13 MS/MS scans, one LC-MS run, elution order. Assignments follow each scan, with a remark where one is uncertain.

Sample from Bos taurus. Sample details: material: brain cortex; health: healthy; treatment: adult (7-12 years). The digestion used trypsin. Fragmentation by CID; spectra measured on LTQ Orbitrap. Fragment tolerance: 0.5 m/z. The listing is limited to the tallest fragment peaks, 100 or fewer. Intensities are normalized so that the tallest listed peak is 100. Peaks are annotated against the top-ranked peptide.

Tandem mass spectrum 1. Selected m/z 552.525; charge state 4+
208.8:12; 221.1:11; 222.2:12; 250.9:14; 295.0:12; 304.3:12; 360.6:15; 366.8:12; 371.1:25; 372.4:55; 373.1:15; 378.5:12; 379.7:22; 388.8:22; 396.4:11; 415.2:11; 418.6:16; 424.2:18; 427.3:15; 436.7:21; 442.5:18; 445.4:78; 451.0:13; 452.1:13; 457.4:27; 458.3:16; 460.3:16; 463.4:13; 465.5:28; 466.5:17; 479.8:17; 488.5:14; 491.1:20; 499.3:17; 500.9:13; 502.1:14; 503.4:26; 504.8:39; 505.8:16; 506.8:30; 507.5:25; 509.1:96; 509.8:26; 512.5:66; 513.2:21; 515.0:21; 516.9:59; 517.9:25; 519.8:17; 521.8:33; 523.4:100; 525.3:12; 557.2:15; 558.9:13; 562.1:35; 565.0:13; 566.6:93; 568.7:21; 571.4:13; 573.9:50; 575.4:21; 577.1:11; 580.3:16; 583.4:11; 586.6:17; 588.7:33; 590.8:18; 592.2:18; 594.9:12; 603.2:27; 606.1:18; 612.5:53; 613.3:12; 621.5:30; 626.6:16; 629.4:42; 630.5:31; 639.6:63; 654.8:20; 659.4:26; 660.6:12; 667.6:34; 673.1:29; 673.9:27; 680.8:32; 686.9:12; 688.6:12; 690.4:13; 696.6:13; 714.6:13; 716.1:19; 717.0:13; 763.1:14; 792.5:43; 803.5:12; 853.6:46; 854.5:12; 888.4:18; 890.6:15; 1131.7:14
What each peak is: y3 = 372.4, b5-H2O = 427.3, b5 = 445.4, y14^3+ = 523.4, y10^2+ = 566.6, b12^2+ = 588.7, y6 = 629.4, y7 = 792.5, y10 = 1131.7
Interpretation: GSGKDGHHAARTTHYGSLPQK picked at isotope +2
Match confidence: moderate
Alternatives: GSGKDGHHAARTTHYGSLPQ(deam)K picked at isotope +1 (very weak)
Either deamidation, or the instrument picked a heavier isotope.
Protein: Myelin basic protein (MBP, P02687) | Precursor neutral mass: 2206.071 Da (M+2 peak)

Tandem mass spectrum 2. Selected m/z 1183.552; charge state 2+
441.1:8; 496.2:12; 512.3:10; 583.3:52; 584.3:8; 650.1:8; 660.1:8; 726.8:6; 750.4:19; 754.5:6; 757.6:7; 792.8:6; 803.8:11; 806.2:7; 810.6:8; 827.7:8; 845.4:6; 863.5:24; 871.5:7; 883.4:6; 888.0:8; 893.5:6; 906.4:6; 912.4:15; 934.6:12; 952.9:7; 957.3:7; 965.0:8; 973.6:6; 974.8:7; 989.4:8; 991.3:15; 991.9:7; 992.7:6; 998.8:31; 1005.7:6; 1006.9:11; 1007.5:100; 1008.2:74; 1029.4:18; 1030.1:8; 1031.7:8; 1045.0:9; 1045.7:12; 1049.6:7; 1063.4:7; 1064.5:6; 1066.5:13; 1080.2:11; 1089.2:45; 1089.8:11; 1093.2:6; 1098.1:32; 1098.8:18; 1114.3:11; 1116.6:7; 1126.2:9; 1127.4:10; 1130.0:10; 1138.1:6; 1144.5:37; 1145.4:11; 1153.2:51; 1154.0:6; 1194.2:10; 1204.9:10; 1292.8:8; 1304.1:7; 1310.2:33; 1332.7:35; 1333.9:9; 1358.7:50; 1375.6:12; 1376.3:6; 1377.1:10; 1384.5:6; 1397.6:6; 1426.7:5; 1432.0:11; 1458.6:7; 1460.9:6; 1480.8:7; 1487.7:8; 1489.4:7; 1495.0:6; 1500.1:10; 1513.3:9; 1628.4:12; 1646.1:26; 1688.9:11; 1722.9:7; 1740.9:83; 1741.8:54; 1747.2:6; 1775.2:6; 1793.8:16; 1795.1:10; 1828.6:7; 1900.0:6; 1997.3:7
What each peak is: none made
Interpretation: none found
Precursor neutral mass: 2365.089 Da

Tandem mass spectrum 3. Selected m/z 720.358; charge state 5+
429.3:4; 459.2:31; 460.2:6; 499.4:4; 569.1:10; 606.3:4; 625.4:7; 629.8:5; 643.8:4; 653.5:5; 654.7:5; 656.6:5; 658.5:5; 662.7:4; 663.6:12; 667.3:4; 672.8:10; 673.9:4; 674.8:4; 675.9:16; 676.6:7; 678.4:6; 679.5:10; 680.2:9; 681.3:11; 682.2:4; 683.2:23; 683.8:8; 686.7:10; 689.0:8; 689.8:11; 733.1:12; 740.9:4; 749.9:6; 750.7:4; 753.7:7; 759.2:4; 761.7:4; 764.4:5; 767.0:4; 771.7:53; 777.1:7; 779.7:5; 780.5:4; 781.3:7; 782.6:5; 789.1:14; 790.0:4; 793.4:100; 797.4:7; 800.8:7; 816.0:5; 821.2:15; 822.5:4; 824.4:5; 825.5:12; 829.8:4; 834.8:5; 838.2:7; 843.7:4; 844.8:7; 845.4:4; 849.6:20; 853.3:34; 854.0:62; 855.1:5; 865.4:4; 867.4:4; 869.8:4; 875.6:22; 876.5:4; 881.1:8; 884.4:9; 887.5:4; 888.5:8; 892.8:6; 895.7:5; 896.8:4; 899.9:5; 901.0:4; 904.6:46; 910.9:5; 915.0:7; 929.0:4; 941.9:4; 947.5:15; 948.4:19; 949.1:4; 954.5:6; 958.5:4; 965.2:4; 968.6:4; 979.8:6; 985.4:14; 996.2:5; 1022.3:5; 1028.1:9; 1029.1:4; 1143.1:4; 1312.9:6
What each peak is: b4 = 429.3, y5 = 459.2, y5 isotope = 460.2, y16^3+ = 569.1, b15^2+ = 821.2, y8 = 824.4, y16^2+ = 853.3, b9 = 968.6, y28^3+ = 1028.1
Interpretation: GENQSPIELNTKEISHDPSLKPWTASYDPGSAK picked at isotope +1
Match confidence: very weak
Alternatives: GENQSPIELN(deam)TKEISHDPSLKPWTASYDPGSAK (very weak)
Either deamidation, or the instrument picked a heavier isotope.
Precursor neutral mass: 3596.754 Da (M+1 peak)

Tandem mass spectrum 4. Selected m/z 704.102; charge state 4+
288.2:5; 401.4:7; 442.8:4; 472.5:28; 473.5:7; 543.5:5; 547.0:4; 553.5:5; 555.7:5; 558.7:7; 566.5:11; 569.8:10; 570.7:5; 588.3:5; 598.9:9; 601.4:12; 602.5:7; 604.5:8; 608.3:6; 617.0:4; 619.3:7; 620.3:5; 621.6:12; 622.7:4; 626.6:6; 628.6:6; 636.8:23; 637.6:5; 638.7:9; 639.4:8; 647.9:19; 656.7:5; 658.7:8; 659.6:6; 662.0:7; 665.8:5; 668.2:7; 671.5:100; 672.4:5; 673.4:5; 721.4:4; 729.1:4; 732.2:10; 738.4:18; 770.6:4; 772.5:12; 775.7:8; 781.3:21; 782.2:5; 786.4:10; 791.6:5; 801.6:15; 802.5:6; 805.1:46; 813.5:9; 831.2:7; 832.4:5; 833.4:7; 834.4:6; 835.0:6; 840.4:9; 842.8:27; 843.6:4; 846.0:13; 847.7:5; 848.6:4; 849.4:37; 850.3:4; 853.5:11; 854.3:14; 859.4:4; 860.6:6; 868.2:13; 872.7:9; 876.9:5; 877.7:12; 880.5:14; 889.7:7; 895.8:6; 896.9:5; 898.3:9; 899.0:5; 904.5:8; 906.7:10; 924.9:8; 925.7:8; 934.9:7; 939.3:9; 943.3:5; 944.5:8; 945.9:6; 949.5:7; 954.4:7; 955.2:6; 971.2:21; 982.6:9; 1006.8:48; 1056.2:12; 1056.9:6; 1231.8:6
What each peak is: y2 = 288.2, y4 = 472.5, y4 isotope = 473.5, y5 = 601.4, y7 = 801.6, y7 isotope = 802.5, b21^3+ = 805.1, b14^2+ = 849.4, y8 = 872.7, b15^2+ = 898.3, b17^2+ = 1006.8, y11 = 1231.8
Interpretation: KGYFEDRRPSAN(deam)C(cam)DPFAVTEALIR
Match confidence: very weak
Alternatives: KGYFEDRR(cit)PSANC(cam)DPFAVTEALIR (very weak); KGYFEDR(cit)RPSANC(cam)DPFAVTEALIR (very weak); KGYFEDRRPSANC(cam)DPFAVTEALIR picked at isotope +1 (very weak)
Precursor neutral mass: 2812.379 Da

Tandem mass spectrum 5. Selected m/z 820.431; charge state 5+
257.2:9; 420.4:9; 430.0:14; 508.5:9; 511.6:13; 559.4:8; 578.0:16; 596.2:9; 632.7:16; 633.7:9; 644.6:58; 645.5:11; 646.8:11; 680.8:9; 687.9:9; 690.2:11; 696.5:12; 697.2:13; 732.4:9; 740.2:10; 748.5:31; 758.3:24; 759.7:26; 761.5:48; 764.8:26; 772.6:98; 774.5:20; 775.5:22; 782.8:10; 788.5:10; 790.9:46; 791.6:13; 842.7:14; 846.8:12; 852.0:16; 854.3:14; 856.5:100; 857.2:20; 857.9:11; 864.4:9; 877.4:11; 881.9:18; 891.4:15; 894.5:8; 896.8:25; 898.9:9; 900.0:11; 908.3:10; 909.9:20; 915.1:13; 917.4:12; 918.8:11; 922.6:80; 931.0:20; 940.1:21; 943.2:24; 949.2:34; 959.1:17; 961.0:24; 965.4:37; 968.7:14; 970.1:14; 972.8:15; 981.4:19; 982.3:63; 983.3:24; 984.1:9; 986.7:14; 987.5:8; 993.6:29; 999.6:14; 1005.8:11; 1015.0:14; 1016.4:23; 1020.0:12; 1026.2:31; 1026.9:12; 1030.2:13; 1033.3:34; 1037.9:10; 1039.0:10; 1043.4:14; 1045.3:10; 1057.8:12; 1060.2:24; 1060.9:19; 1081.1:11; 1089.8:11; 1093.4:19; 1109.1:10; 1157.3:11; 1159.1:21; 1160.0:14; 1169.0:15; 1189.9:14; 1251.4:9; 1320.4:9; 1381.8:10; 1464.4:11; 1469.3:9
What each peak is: b4 = 508.5, b8^2+ = 511.6, b10^2+ = 632.7, y6 = 644.6, y6 isotope = 645.5, b11^2+ = 697.2, b6-H2O = 748.5, y7 = 759.7, b12^2+ = 761.5, y8 = 856.5, y21^2+ = 1169.0
Interpretation: KIHEEEVRELQ(deam)EQLAQQQVHVEM(ox)DVAKPDLTAALR
Match confidence: very weak
Alternatives: KIHEEEVR(cit)ELQEQLAQQQVHVEM(ox)DVAKPDLTAALR (very weak); KIHEEEVRELQEQLAQQQVHVEM(ox)DVAKPDLTAALR picked at isotope +1 (very weak); KIHEEEVRELQEQ(deam)LAQQQVHVEM(ox)DVAKPDLTAALR (very weak)
Precursor neutral mass: 4097.119 Da

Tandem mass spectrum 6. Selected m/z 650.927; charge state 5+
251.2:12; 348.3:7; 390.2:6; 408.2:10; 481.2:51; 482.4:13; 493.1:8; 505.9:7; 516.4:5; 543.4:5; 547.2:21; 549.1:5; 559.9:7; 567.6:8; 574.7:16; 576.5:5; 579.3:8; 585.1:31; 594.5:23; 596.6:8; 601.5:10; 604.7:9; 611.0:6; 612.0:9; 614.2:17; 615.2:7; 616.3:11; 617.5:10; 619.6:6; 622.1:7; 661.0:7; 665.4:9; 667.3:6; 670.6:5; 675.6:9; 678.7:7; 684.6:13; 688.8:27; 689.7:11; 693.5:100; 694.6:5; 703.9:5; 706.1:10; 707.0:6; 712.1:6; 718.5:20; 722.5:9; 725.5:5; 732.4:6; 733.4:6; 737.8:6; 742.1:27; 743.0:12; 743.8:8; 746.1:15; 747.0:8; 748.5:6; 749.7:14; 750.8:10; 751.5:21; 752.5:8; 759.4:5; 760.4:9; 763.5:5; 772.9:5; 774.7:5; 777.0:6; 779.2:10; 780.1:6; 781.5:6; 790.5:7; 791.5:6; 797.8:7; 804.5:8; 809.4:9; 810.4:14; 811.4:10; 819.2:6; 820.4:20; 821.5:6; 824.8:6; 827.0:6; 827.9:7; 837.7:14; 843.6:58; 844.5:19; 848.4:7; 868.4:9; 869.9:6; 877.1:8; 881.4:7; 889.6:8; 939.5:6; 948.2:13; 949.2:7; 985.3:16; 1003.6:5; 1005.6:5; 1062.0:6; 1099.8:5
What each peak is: b2 = 251.2, y3 = 408.2, b4 = 481.2, b4 isotope = 482.4, y14^3+ or b11^2+ = 585.1, b5 = 594.5, y5-H2O = 616.3, b18^3+ = 675.6, b6 = 722.5, y12^2+ or a7 = 751.5, y22^3+ = 843.6, y7 = 848.4
Interpretation: HLDDLKGTFAALSELHC(cam)DKLHVDPENFK picked at isotope +1
Match confidence: weak
Alternatives: HLDDLKGTFAALSELHC(cam)DKLHVDPEN(deam)FK (very weak)
Either deamidation, or the instrument picked a heavier isotope.
Precursor neutral mass: 3249.599 Da (M+1 peak)

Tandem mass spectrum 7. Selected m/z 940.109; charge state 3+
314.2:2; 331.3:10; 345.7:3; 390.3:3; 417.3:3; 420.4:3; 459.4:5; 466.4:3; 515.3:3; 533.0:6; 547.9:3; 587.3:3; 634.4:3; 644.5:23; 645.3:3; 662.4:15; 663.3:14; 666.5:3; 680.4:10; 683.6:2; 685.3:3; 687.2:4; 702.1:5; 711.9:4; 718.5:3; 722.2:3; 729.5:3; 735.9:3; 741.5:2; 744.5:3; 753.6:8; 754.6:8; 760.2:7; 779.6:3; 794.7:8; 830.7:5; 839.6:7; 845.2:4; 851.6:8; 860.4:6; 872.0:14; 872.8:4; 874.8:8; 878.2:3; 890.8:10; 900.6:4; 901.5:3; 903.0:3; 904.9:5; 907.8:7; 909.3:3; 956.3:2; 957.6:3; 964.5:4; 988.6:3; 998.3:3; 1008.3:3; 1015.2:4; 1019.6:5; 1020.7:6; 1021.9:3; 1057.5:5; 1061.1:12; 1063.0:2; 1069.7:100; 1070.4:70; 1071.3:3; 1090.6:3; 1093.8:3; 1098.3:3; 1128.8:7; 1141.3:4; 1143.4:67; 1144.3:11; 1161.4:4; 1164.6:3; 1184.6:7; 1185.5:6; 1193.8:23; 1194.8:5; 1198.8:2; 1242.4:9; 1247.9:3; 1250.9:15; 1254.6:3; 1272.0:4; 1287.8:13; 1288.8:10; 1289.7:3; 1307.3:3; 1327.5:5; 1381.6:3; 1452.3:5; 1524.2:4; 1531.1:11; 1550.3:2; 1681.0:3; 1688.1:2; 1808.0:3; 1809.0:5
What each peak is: y3 = 331.3, y4 = 459.4, y11^2+ = 644.5, b6-H2O = 662.4, b6 = 680.4, y12^2+ = 702.1, y22-H2O^3+ = 872.0, y15^2+ = 890.8, y18^2+ = 1069.7, y19^2+ = 1143.4, y20^2+ = 1193.8, y21^2+ = 1250.9, y11 = 1287.8, y11 isotope = 1288.8
Interpretation: ADMNTFPNFTFEDPKFEVVEKPQS picked at isotope +1
Match confidence: strong
Precursor neutral mass: 2817.305 Da (M+1 peak)

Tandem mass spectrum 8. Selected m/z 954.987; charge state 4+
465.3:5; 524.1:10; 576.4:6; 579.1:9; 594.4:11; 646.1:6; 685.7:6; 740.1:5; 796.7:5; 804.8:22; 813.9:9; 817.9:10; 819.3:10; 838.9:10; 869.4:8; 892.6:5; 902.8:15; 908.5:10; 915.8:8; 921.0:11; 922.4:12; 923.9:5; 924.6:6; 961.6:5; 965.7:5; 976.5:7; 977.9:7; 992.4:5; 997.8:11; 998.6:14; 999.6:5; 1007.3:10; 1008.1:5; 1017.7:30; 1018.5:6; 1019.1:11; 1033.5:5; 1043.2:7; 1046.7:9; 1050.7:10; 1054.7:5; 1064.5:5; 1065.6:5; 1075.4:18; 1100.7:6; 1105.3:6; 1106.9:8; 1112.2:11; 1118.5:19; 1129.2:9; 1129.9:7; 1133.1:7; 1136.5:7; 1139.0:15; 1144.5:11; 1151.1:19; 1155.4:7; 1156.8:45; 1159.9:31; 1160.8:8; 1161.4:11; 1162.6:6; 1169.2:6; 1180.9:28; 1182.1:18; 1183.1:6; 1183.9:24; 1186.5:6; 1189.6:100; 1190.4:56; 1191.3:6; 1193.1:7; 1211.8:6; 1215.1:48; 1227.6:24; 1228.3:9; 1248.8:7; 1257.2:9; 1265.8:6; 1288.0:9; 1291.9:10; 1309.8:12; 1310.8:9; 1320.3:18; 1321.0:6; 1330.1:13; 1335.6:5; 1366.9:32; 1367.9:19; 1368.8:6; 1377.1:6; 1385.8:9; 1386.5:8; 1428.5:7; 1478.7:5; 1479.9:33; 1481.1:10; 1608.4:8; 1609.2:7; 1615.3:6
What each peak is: b4 = 465.3, b9^2+ = 524.1, b5-H2O = 576.4, b5 = 594.4, y6 = 685.7, y14^2+ = 804.8, y15^2+ = 869.4, y17-H2O^2+ = 997.8, y9 = 1017.7, b9 = 1046.7, b18^2+ = 1105.3, y19^2+ = 1144.5, b10 = 1159.9, b10 isotope = 1160.8, b19^2+ = 1169.2, y10 = 1180.9, y30^3+ = 1189.6, b11 = 1288.0, y11-H2O = 1291.9, y11 = 1309.8, y11 isotope = 1310.8, y22-H2O^2+ = 1320.3, y12 = 1366.9, y12 isotope = 1367.9, y23^2+ = 1385.8, y13 = 1479.9, y13 isotope = 1481.1
Interpretation: HLVDEPQNLIKQNC(cam)DQFEKLGEYGFQNALIVR picked at isotope +1
Match confidence: weak
Alternatives: HLVDEPQNLIKQNC(cam)DQ(deam)FEKLGEYGFQNALIVR (very weak); HLVDEPQNLIKQNC(cam)DQFEKLGEYGFQ(deam)NALIVR (very weak); HLVDEPQNLIKQNC(cam)DQFEKLGEYGFQN(deam)ALIVR (very weak)
Protein: Albumin (ALB, P02769) | Precursor neutral mass: 3815.919 Da (M+1 peak)

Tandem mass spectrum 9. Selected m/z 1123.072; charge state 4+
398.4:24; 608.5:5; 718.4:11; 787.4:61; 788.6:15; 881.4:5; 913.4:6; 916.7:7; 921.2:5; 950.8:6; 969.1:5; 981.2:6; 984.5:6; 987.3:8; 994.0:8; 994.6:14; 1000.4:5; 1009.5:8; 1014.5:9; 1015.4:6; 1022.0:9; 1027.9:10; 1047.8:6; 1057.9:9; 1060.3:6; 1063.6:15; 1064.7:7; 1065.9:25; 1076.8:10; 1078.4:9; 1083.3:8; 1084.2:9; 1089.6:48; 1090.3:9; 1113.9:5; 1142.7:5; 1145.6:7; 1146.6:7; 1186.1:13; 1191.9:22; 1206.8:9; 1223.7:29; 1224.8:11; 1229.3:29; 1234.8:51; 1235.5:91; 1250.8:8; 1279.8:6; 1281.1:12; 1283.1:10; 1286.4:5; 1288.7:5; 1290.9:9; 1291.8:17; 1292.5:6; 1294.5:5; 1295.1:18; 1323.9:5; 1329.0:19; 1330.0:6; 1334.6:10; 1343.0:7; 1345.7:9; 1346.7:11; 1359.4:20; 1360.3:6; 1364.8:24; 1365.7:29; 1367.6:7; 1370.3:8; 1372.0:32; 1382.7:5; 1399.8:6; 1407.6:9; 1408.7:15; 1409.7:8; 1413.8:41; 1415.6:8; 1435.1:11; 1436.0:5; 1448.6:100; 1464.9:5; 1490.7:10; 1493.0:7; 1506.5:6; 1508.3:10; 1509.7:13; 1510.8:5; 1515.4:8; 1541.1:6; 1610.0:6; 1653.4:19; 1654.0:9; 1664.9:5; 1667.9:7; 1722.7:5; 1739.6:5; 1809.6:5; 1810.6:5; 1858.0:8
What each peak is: b5 = 608.5, y7 = 787.4, y7 isotope = 788.6, y8 = 916.7, b18^2+ = 987.3, b9 = 1014.5, b9 isotope = 1015.4, b28^3+ = 1027.9, y9 = 1063.6, y9 isotope = 1064.7, b29^3+ = 1065.9, b30^3+ = 1089.6, b32^3+ = 1191.9, y10 = 1223.7, y10 isotope = 1224.8, b33^3+ = 1234.8, b35^3+ = 1290.9, b12 = 1323.9, b36^3+ = 1329.0, y37^3+ = 1364.8, y12 = 1408.7, y12 isotope = 1409.7, y38^3+ = 1413.8, b27^2+ = 1490.7, y13 = 1509.7, y13 isotope = 1510.8, b28^2+ = 1541.1
Interpretation: IHFPLATYAPVISAEKAYHEQLSVAEITNAC(cam)FEPANQMVK picked at isotope +1
Match confidence: strong
Precursor neutral mass: 4488.259 Da (M+1 peak)

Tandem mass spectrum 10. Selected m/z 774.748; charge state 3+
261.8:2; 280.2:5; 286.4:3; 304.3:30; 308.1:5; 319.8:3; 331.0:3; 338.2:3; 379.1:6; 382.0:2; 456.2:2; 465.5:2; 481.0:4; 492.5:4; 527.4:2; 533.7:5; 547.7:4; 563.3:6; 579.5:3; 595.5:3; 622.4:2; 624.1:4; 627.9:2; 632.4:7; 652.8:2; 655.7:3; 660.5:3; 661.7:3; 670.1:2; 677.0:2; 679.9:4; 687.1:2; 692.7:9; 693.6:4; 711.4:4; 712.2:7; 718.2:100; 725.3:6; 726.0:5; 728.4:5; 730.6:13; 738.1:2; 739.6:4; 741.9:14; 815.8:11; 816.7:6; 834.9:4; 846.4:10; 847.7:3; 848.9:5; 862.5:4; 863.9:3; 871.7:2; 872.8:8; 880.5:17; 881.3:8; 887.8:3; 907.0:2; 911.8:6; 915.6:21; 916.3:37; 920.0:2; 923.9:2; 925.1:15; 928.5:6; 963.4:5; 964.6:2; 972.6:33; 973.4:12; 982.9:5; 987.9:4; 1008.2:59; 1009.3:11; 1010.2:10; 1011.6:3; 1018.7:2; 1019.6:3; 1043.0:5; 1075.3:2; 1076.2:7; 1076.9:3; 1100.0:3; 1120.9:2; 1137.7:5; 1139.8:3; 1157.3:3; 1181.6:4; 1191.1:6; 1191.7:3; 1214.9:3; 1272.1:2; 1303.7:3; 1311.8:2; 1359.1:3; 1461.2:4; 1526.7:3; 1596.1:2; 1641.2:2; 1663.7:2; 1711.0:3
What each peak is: none made
Interpretation: unknown
Precursor neutral mass: 2321.222 Da

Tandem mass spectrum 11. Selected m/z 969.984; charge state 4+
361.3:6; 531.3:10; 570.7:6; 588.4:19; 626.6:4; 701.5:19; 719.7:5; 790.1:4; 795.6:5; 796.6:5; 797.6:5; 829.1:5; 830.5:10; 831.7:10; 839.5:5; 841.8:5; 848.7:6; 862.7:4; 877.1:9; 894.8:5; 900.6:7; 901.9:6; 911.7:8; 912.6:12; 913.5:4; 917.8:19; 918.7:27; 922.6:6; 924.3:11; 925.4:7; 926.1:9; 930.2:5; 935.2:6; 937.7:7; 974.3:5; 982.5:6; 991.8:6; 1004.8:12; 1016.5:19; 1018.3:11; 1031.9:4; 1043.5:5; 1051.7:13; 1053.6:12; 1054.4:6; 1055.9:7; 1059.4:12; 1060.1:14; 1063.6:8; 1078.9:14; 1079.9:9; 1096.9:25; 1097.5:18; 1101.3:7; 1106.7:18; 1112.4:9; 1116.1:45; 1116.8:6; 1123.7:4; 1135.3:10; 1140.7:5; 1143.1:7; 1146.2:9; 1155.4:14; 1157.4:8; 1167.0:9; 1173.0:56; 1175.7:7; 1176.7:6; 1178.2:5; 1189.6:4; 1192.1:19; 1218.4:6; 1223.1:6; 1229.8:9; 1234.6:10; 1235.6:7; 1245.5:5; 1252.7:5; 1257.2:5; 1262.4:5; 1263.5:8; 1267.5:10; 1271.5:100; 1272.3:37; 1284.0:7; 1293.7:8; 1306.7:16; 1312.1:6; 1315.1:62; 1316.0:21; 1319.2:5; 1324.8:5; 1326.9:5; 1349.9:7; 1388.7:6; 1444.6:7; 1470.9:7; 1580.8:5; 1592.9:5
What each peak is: y3 = 361.3, y5 = 531.3, y6 = 588.4, y7 = 701.5, y8 = 830.5, b24^3+ = 924.3, b16^2+ = 926.1, y18-H2O^2+ = 1004.8, b26^3+ = 1016.5, y27^3+ = 1018.3, b27^3+ = 1059.4, y10 = 1106.7, b29^3+ = 1116.1, b30^3+ = 1135.3, b31^3+ = 1173.0, b11 = 1267.5, b14 = 1592.9
Interpretation: C(cam)STILLHGKEQPLDEEMKEAFQNAYLELGGLGER picked at isotope +1
Match confidence: weak
Alternatives: C(cam)STILLHGKEQPLDEEMKEAFQN(deam)AYLELGGLGER (very weak); C(cam)STILLHGKEQPLDEEMKEAFQ(deam)NAYLELGGLGER (very weak)
Either deamidation, or the instrument picked a heavier isotope.
Protein: Sodium/potassium-transporting ATPase subunit alpha (ATP1A3, F1MR06) | Precursor neutral mass: 3875.907 Da (M+1 peak)

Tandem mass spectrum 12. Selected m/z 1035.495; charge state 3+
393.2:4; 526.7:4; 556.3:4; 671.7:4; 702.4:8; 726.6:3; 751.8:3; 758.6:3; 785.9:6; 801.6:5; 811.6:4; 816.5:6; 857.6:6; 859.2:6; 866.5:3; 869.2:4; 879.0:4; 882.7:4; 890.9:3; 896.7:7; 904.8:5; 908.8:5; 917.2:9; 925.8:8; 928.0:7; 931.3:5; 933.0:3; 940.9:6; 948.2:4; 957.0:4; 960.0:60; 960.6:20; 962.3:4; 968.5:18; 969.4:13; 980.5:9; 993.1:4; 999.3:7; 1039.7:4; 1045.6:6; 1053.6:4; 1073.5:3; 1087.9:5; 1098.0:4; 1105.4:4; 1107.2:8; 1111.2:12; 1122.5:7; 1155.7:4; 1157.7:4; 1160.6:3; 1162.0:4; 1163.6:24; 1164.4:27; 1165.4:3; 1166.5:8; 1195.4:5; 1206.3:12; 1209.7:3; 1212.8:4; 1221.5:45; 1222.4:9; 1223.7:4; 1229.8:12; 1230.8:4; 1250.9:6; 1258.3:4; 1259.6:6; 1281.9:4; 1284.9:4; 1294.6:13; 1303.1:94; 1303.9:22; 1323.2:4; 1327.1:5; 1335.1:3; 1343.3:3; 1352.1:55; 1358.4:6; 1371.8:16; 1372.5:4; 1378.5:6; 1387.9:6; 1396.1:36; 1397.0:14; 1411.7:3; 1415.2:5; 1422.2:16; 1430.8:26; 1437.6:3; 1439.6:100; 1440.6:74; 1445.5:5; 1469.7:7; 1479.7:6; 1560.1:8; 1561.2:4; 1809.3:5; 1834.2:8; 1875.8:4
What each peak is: y6 = 702.4, y15^2+ = 859.2, y17-H2O^2+ or y24^3+ = 960.0, y9 = 1045.6, y19^2+ = 1107.2, y10 = 1160.6, y20^2+ = 1164.4, y21^2+ = 1221.5, y11 = 1259.6, y22^2+ = 1303.1, b23^2+ = 1371.8, y23^2+ = 1396.1, b24^2+ = 1415.2, y24-H2O^2+ = 1430.8, y24^2+ = 1439.6
Interpretation: LISWYDNEFGYSN(deam)RVVDLMVHMASKE
Match confidence: weak
Alternatives: LISWYDNEFGYSNR(cit)VVDLMVHMASKE (very weak); LISWYDN(deam)EFGYSNRVVDLMVHMASKE (very weak)
Localization is not certain.
Protein: Glyceraldehyde-3-phosphate dehydrogenase (GAPDH, P10096) | Precursor neutral mass: 3103.463 Da

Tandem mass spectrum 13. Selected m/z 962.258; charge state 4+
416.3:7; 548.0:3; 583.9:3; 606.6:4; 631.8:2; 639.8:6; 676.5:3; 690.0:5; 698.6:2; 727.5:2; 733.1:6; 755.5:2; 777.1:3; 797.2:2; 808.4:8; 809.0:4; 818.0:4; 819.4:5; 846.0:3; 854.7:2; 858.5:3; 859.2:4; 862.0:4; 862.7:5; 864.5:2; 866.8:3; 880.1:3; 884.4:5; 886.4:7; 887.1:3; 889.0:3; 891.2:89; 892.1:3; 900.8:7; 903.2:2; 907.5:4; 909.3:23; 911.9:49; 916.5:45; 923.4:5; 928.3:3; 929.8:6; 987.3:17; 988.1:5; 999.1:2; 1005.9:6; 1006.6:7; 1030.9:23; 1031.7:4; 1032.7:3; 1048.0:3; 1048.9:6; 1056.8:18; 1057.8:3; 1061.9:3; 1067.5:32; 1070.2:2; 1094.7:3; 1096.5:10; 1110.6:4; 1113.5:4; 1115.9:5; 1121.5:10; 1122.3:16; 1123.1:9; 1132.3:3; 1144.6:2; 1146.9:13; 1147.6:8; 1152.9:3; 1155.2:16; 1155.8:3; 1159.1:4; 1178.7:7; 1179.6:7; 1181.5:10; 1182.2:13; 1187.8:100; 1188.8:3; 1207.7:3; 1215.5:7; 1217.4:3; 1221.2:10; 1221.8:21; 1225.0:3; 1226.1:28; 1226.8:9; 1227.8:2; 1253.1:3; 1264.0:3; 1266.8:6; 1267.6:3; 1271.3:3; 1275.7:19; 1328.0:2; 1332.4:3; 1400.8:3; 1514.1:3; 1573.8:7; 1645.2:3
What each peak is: y3 = 416.3, b8 = 819.4, y16^2+ = 909.3, y18^2+ = 987.3, y19^2+ = 1030.9, y30^3+ = 1067.5, y20^2+ = 1096.5, y31^3+ = 1121.5, y21^2+ = 1146.9, y33^3+ = 1187.8, y34^3+ = 1221.8, y23^2+ = 1226.1, y24^2+ = 1275.7, y25^2+ = 1332.4, y26^2+ = 1400.8
Interpretation: LATPTYGDLNHLVSATMSGVTTSLRFPGQLN(deam)ADLRK
Match confidence: weak
Alternatives: LATPTYGDLNHLVSATMSGVTTSLRFPGQ(deam)LNADLRK (very weak)
Localization is not certain.
Precursor neutral mass: 3845.003 Da